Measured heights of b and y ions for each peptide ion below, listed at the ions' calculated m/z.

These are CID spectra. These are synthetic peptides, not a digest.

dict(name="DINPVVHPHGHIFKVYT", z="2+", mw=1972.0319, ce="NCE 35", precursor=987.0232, MZ=[927.494, 845.962, 796.428, 1198.637, 775.410, 815.946, 929.510, 1335.696, 732.381, 1316.686, 872.968, 964.525, 638.351, 1463.754, 657.361, 1101.584, 1203.602, 1434.764, 1009.521, 658.847, 539.282, 510.292, 1630.885, 1066.543, 770.445, 907.504, 440.214, 602.305, 767.420, 717.886, 343.161, 1533.833, 668.352, 382.197, 283.129, 482.766, 599.822, 1591.849, 505.264, 551.296, 1744.928], I=[100, 45, 32, 27, 25, 22, 21, 18, 13, 13, 11, 9, 8, 7, 7, 7, 6, 6, 5, 5, 4, 4, 3, 3, 3, 3, 2, 2, 1, 1, 1, 1, 1, 1, 1, 1, 1, 1, 1, 1, 1], label=["b16++", "b15++", "b14++", "y10+", "b7+", "y14++", "y16++", "y11+", "b13++", "b12+", "y15++", "y8+", "b6+", "b13+", "y5+", "y9+", "b11+", "y12+", "b9+", "b12++", "b5+", "y4+", "y14+", "b10+", "y6+", "y7+", "b4+", "b11++", "y13++", "y12++", "b3+", "y13+", "y11++", "y3+", "y2+", "y8++", "y10++", "b14+", "b9++", "y9++", "y15+"])

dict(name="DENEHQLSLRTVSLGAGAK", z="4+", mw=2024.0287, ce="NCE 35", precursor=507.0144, MZ=[594.327, 580.343, 488.162, 403.230, 637.341, 556.313, 245.077, 513.298, 755.368, 603.303, 603.346, 536.827, 702.414, 636.885, 700.915, 626.982, 477.202, 467.612, 433.686, 584.295, 480.285, 711.852, 346.208, 275.171, 769.444, 753.280, 516.314, 662.318, 840.421, 533.744, 408.199, 803.462, 302.177, 359.120, 258.661, 402.235, 202.119, 377.144, 358.221, 351.711, 866.364, 811.910, 218.150, 387.231, 904.450, 313.114, 147.113, 173.608, 320.526, 953.396, 1066.480, 959.563, 1159.679, 955.508, 1072.647], I=[100, 52, 39, 25, 22, 22, 19, 17, 17, 16, 16, 12, 11, 10, 9, 8, 8, 8, 7, 7, 6, 6, 6, 6, 5, 5, 5, 5, 5, 4, 4, 4, 3, 3, 3, 3, 3, 3, 2, 2, 2, 2, 2, 2, 2, 2, 1, 1, 1, 1, 1, 1, 1, 1, 1], label=["y17+++", "y12++", "b4+", "y5+", "y18+++", "y16+++", "b2+", "y15+++", "b13++", "b17+++", "y7+", "y11++", "y8+", "y13++", "y14++", "b18+++", "b8++", "y14+++", "b7++", "b16+++", "y10++", "b12++", "y4+", "y3+", "y15++", "b6+", "y6+", "b11++", "b15++", "b9++", "b10+++", "y9+", "y7++", "b3+", "y6++", "y9++", "y5++", "b6++", "y11+++", "y8++", "b7+", "b14++", "y2+", "y12+++", "b17++", "b5++", "y1+", "y4++", "y10+++", "b8+", "b9+", "y10+", "y12+", "y18++", "y11+"])

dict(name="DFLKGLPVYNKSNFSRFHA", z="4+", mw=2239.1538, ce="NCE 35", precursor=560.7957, MZ=[685.834, 623.000, 783.894, 674.387, 717.709, 735.368, 870.508, 604.302, 617.315, 547.281, 868.947, 483.233, 386.224, 263.103, 517.289, 541.956, 579.634, 965.459, 376.187, 504.282, 530.283, 490.581, 403.204, 672.023, 738.896, 878.427, 771.440, 764.384, 227.114, 638.358, 1033.572, 574.311, 840.436, 454.919, 374.182, 365.189, 425.908, 382.696, 439.717, 435.758, 570.966, 812.430, 1007.531, 309.161, 1147.615, 281.155, 337.697, 293.480, 989.536, 1093.554, 561.303, 322.491, 177.433, 1207.597, 255.466, 206.443, 1370.660, 1275.710], I=[100, 50, 35, 32, 32, 19, 18, 18, 16, 15, 14, 11, 11, 10, 8, 5, 4, 4, 4, 4, 4, 3, 3, 3, 3, 3, 2, 2, 2, 2, 2, 2, 1, 1, 1, 1, 1, 1, 1, 1, 1, 1, 1, 1, 1, 1, 1, 1, 1, 1, 1, 1, 1, 1, 1, 1, 1, 1], label=["y11++", "b16+++", "y13++", "b6+", "b18+++", "y12++", "b8+", "y10++", "y5+", "y9++", "y15++", "y8++", "b7++", "b2+", "b9++", "b14+++", "y15+++", "y8+", "b3+", "b4+", "y4+", "y12+++", "y10+++", "b17+++", "b13++", "y7+", "b7+", "y6+", "y2+", "b11++", "b9+", "b10++", "y14++", "b12+++", "y3+", "y9+++", "b11+++", "y6++", "y7++", "b8++", "b15+++", "b14++", "b17++", "y5++", "b10+", "b5++", "b6++", "y7+++", "y17++", "y9+", "b5+", "y8+++", "y4+++", "y10+", "y6+++", "y5+++", "y11+", "b11+"])

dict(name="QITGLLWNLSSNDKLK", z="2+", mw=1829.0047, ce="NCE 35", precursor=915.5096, MZ=[1204.632, 1018.553, 791.426, 1317.716, 794.938, 704.394, 1588.869, 904.510, 388.292, 744.414, 842.457, 1487.822, 1442.727, 851.480, 812.466, 659.362, 626.387, 513.303, 1039.594, 617.362, 1683.906, 785.915, 1430.800, 1126.625, 503.319, 715.904, 926.509, 1570.822, 602.820, 400.219, 1213.658, 343.198, 1327.700, 260.197, 1701.953, 509.780], I=[100, 71, 51, 48, 47, 24, 17, 14, 13, 13, 13, 11, 10, 10, 9, 9, 8, 8, 7, 7, 6, 5, 5, 4, 4, 4, 4, 4, 4, 3, 2, 2, 2, 1, 1, 1], label=["y10+", "y9+", "y7+", "y11+", "y14++", "y6+", "y14+", "y8+", "y3+", "y13++", "b15++", "y13+", "b13+", "y15++", "b7+", "y11++", "b6+", "b5+", "b9+", "y5+", "b15+", "b14++", "y12+", "b10+", "y4+", "y12++", "b8+", "b14+", "y10++", "b4+", "b11+", "b3+", "b12+", "y2+", "y15+", "y9++"])

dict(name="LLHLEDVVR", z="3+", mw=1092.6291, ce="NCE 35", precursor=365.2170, MZ=[490.780, 274.187, 434.238, 488.283, 303.684, 373.256, 721.388, 187.132, 606.361, 410.732, 730.409, 175.119, 227.175, 617.325, 244.645, 477.318, 239.163, 820.456, 309.166, 460.266, 182.621, 364.234, 365.708, 867.468], I=[100, 89, 57, 44, 28, 24, 21, 10, 9, 8, 7, 7, 6, 5, 5, 4, 2, 2, 1, 1, 1, 1, 1, 1], label=["y8++", "y2+", "y7++", "y4+", "b5++", "y3+", "b6+", "y3++", "b5+", "b7++", "y6+", "y1+", "b2+", "y5+", "y4++", "b4+", "b4++", "b7+", "y5++", "b8++", "b3++", "b3+", "y6++", "y7+"])

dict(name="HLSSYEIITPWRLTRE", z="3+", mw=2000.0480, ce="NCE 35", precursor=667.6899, MZ=[875.960, 932.502, 832.444, 251.150, 788.928, 642.875, 707.396, 927.505, 586.333, 717.320, 830.404, 529.791, 479.267, 943.488, 588.278, 742.388, 518.293, 571.298, 338.182, 849.454, 798.930, 957.526, 860.474, 425.214, 472.248, 405.209, 674.394, 1044.536, 1058.574, 415.706, 337.701, 359.164, 1171.658, 304.162, 203.108, 213.111, 664.338, 1327.668], I=[100, 28, 14, 8, 4, 3, 3, 2, 2, 2, 1, 1, 1, 1, 1, 1, 1, 1, 1, 1, 1, 1, 1, 1, 1, 1, 1, 1, 1, 1, 1, 1, 1, 1, 1, 1, 1, 1], label=["y14++", "y15++", "y13++", "b2+", "y12++", "y10++", "y11++", "b15++", "y9++", "b6+", "b7+", "y8++", "y7++", "b8+", "b5+", "b12++", "y4+", "b10++", "b3+", "b14++", "b13++", "y7+", "y6+", "b4+", "b8++", "y3+", "y5+", "b9+", "y8+", "b7++", "y5++", "b6++", "y9+", "y2+", "y3++", "b4++", "b11++", "b11+"])

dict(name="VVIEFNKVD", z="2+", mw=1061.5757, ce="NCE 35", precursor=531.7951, MZ=[864.446, 465.276, 830.477, 432.727, 929.545, 415.742, 622.320, 751.362, 199.144, 441.271, 475.251, 312.228, 233.113, 588.339, 702.382, 361.208, 963.515, 482.261, 311.663, 376.185], I=[100, 83, 76, 63, 54, 51, 46, 42, 37, 19, 15, 13, 9, 8, 6, 5, 2, 1, 1, 1], label=["y7+", "b8++", "b7+", "y7++", "b8+", "b7++", "y5+", "y6+", "b2+", "b4+", "y4+", "b3+", "y2+", "b5+", "b6+", "y3+", "y8+", "y8++", "y5++", "y6++"])

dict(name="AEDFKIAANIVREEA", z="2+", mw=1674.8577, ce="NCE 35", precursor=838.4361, MZ=[972.511, 1085.595, 680.883, 901.474, 793.912, 704.361, 504.241, 738.396, 603.310, 664.870, 775.398, 729.391, 1213.690, 716.394, 316.114, 802.918, 830.437, 463.182, 591.277, 1172.631, 607.349, 1073.563, 846.436, 960.479, 1328.732, 1360.758, 1475.785, 586.819, 1457.775, 537.285, 543.301, 348.140, 388.203, 451.241, 1604.828, 1586.817], I=[100, 74, 38, 37, 36, 31, 18, 16, 15, 15, 14, 11, 10, 10, 9, 8, 8, 8, 8, 8, 6, 5, 4, 3, 2, 1, 1, 1, 1, 1, 1, 1, 1, 1, 1, 1], label=["y9+", "y10+", "y12++", "y8+", "b14++", "b6+", "y4+", "y13++", "y5+", "b12++", "b7+", "b13++", "y11+", "y6+", "b3+", "y14++", "y7+", "b4+", "b5+", "b11+", "y11++", "b10+", "b8+", "b9+", "b12+", "y12+", "y13+", "b11++", "b13+", "b10++", "y10++", "y3+", "b7++", "y8++", "y14+", "b14+"])

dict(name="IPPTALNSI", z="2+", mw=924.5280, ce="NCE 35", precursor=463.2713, MZ=[593.366, 446.261, 333.177, 794.441, 707.409, 480.282, 219.134, 409.245, 517.298, 211.144, 812.451, 308.197, 715.398, 132.102, 618.346], I=[100, 94, 60, 60, 55, 50, 34, 18, 15, 8, 6, 5, 5, 5, 1], label=["b6+", "y4+", "y3+", "b8+", "b7+", "b5+", "y2+", "b4+", "y5+", "b2+", "y8+", "b3+", "y7+", "y1+", "y6+"])

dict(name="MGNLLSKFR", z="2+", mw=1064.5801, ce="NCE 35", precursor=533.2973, MZ=[650.398, 467.777, 303.112, 537.314, 439.266, 763.482, 322.187, 450.282, 416.196, 934.547, 175.119, 877.525, 382.245, 891.476, 616.312, 189.069, 744.407, 325.703, 446.241, 269.161, 529.280], I=[100, 50, 37, 27, 26, 22, 21, 20, 19, 12, 7, 6, 6, 6, 3, 3, 2, 2, 1, 1, 1], label=["y5+", "y8++", "b3+", "y4+", "y7++", "y6+", "y2+", "y3+", "b4+", "y8+", "y1+", "y7+", "y6++", "b8+", "b6+", "b2+", "b7+", "y5++", "b8++", "y4++", "b5+"])